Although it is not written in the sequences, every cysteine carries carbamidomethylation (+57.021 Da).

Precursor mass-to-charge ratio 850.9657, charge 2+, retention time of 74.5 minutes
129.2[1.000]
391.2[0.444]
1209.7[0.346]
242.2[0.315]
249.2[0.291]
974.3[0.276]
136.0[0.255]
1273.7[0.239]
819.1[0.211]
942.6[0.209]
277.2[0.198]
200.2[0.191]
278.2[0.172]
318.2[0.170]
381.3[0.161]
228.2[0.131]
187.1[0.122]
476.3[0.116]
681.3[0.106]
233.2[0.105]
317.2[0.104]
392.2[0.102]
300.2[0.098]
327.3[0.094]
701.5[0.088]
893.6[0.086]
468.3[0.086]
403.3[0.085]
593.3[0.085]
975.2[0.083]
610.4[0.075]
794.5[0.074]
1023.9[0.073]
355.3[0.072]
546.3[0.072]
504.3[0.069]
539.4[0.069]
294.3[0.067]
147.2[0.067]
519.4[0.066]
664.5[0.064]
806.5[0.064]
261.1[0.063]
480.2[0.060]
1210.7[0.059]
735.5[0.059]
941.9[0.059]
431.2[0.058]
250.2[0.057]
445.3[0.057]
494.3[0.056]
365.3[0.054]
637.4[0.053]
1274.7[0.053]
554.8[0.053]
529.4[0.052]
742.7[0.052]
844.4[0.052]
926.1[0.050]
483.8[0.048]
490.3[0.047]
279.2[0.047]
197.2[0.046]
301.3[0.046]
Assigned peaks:
ion	m/z
y1	147.2
y2	294.3
y3	381.3
y4	480.2
y5	593.3
y6	664.5
y7	735.5
y8	806.5
y12	1273.7
y13++	701.5
b2	187.1
b3	300.2
y1-H2O	129.2
y2-NH3	277.2
y12 13C	1274.7
Call: GELKPEQLAAALVSM[Oxidation]K (confidence 0.99)
Modifications: oxidation on M15 | Elemental formula: C74H129N19O24S | Bond coverage: 11 of 15 | Measured neutral mass: 1699.917 Da

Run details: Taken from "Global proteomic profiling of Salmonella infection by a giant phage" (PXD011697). Conditions of this sample: organism: Salmonella enterica serovar Typhimurium; material: cells; medium: M9CA medium with glucose. Digested with trypsin. Instrument = Orbitrap Fusion Lumos. Low-resolution MS/MS; allow 0.5 m/z on fragment masses.